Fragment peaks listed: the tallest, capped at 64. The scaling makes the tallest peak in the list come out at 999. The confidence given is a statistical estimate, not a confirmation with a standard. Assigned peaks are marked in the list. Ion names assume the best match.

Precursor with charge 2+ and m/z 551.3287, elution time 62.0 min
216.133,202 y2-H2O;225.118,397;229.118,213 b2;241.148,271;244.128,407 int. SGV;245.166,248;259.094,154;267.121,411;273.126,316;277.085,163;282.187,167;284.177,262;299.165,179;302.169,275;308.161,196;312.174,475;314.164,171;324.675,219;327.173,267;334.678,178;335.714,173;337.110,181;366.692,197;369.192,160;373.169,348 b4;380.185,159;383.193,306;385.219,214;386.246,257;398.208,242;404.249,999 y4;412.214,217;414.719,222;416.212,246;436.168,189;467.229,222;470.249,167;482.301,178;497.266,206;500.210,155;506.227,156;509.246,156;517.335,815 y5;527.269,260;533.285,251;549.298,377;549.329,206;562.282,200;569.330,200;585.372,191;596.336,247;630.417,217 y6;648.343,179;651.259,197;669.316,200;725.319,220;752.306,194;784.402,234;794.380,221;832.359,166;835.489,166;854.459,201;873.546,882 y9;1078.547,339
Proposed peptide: DISGVLLGLSK
Assignment confidence: 99%
Precursor mass error: -1.2 ppm
Intensity explained: 24%
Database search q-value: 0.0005
Measured neutral mass: 1100.643 Da
Residues the ladder does not order: D1-I2, S3-G4, G8-K11

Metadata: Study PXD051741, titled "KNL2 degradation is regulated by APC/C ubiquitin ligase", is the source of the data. The sample originates from Arabidopsis thaliana. Digestion enzyme: trypsin. Instrument | maXis.